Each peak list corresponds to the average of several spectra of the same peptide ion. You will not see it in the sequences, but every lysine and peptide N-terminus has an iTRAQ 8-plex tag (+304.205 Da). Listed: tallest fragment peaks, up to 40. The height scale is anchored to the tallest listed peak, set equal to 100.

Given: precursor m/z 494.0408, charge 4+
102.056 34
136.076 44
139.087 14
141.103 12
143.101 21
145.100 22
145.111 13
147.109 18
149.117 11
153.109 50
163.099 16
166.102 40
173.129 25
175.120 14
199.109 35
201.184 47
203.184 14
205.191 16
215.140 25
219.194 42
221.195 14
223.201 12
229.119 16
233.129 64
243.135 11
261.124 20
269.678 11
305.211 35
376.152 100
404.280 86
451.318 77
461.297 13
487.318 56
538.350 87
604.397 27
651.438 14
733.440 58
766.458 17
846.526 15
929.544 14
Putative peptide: VTVELTPYDLSK
Probability correct: 0.99
Matched intensity: 66%
Protein match: Translation initiation factor IF-1 (infA, P69222)
Location: 53-64
Protein's organism: Escherichia coli
What each peak is: y1 at 451.318, y2 at 538.350, y2++ at 269.678, y3 at 651.438, y4 at 766.458, b1 at 404.280, b3 at 604.397, b4 at 733.440, b5 at 846.526, b2-H2O at 487.318, TP internal at 199.109, LT internal at 215.140, VE internal at 229.119, PY-CO internal at 233.129, EL internal at 243.135, PY internal at 261.124, PYD internal at 376.152, imm E at 102.056, imm Y at 136.076, whole tag at 305.211

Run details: The sample was prepared from Escherichia coli. Precursors were fragmented using HCD.